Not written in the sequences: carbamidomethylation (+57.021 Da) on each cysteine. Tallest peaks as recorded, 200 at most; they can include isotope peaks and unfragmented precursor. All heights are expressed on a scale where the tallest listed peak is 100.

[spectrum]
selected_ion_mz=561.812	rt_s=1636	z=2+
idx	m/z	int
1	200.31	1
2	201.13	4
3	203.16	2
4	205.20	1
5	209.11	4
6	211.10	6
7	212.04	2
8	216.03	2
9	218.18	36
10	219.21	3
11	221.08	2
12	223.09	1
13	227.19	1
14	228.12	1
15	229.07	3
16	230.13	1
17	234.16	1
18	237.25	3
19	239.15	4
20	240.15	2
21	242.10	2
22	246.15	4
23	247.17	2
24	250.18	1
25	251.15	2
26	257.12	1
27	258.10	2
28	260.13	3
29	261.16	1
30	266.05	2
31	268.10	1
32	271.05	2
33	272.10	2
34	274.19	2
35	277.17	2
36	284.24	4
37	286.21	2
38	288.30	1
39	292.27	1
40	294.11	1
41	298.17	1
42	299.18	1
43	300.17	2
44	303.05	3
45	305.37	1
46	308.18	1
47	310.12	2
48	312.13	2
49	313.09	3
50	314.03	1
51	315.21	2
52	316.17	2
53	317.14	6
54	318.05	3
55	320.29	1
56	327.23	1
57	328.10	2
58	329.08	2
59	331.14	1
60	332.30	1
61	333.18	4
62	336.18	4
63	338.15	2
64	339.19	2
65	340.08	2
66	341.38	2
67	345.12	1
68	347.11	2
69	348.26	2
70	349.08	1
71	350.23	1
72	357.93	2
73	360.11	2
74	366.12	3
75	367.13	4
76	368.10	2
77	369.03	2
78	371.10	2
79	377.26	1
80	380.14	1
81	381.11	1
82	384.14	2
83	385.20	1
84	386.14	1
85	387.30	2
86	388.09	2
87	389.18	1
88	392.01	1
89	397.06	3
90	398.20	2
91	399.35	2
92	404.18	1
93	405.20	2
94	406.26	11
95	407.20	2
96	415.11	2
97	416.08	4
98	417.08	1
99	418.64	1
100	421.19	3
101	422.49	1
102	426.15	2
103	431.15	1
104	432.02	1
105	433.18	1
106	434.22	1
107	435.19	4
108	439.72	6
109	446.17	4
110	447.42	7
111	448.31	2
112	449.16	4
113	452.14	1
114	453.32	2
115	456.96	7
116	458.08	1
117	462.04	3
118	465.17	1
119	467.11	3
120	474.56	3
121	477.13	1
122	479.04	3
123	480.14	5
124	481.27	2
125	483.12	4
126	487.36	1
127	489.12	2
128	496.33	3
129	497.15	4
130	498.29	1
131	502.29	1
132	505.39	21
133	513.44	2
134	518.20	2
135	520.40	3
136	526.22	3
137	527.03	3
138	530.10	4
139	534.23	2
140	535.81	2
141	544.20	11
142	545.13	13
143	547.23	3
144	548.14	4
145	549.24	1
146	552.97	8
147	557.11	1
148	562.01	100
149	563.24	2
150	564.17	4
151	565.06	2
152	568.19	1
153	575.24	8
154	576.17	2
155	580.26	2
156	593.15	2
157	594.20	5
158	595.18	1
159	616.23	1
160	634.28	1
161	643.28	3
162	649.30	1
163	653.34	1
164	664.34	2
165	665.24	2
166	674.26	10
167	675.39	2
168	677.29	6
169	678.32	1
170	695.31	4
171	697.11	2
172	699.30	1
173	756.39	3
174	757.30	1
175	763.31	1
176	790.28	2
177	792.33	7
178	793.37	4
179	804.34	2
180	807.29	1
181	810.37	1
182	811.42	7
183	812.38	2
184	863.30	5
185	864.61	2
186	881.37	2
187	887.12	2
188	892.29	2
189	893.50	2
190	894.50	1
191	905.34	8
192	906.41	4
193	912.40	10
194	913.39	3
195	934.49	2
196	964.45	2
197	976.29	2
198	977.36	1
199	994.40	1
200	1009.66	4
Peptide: LPTHVEIDAK (high, 99%)
Modifications: none
Intensity explained: 26%
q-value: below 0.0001
Precursor neutral mass: 1121.609 Da
Peak identities: 218.18 = y2 | 333.18 = y3 | 446.17 = y4 | 575.24 = y5 | 674.26 = y6 | 811.42 = y7 | 406.26 = y7++ | 912.40 = y8 | 505.39 = y9++ | 211.10 = b2 | 312.13 = b3 | 449.16 = b4 | 548.14 = b5 | 677.29 = b6 | 905.34 = b8 | 294.11 = b3-H2O | 431.15 = b4-H2O | 284.24 = a3 | 552.97 = precursor-H2O++ | 549.24 = b5 iso1 | 576.17 = y5 iso1 | 675.39 = y6 iso1 | 678.32 = b6 iso1 | 812.38 = y7 iso1 | 906.41 = b8 iso1 | 913.39 = y8 iso1

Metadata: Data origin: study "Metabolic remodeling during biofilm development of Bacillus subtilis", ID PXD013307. Organism of origin: Bacillus subtilis subsp. subtilis NCIB 3610 = ATCC 6051 = DSM 10. Sample details: strain: NCIB 3610; material: pellicle biofilm cells; time: 28 h. Enzyme: trypsin. Fragmented by HCD. Fragment m/z values are accurate only to about 0.5.